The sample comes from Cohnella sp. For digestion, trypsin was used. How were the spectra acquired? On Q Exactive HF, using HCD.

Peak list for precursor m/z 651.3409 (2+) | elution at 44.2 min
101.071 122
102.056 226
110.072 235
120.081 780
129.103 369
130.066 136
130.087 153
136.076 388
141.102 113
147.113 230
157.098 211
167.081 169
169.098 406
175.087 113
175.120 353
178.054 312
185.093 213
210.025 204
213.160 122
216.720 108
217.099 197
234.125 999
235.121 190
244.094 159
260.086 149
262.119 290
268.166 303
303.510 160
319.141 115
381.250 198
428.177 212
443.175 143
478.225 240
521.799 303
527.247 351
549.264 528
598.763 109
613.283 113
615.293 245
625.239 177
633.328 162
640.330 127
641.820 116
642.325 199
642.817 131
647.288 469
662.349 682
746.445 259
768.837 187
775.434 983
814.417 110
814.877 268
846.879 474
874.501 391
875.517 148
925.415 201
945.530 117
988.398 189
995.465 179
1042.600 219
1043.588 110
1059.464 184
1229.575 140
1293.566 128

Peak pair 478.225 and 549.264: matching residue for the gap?
The gap equals 71.039 and corresponds to alanine (A), which has a residue mass of 71.037.

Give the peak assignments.
mz,ion
175.120,y1 +R
478.225,y4 +SSE
549.264,y5 +A
662.349,y6 +I
775.434,y7 +L
874.501,y8 +V
945.530,y9 +A
1042.600,y10 +P
521.799,y10^2+
260.086,b3 +SGD
428.177,b5 +PA
527.247,b6 +V
640.330,b7 +L
642.325,p-H2O^2+
642.817,p-NH3^2+
268.166,internal-PAV
381.250,internal-PAVL
102.056,imm(E)

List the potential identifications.
SGDPAVLIASSER (firm, 99%)

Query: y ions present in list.
y1, y4, y5, y6, y7, y8, y9 and y10.

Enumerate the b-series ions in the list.
b3, b5, b6 and b7.